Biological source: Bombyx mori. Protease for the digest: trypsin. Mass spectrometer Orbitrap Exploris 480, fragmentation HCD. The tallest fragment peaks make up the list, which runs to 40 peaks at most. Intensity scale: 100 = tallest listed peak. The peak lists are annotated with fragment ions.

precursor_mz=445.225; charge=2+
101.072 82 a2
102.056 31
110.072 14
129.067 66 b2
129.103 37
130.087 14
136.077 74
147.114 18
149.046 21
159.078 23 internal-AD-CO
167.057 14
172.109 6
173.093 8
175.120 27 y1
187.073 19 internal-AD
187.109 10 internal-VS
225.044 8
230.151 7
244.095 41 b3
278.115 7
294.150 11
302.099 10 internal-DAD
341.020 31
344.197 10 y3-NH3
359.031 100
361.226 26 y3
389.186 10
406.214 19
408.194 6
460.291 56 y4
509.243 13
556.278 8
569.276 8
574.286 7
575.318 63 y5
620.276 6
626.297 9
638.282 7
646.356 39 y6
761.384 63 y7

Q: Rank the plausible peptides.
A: GADADVSVR
Match probability: 0.99
Other contenders: -
Likely interfering peptide: KYNYGAETNM(ox)K/3 at m/z 445.54, with y1 147.11, y2 294.15, b3 406.21, y3 408.19, y4 509.24, b4 569.28, b5 626.30, y5 638.28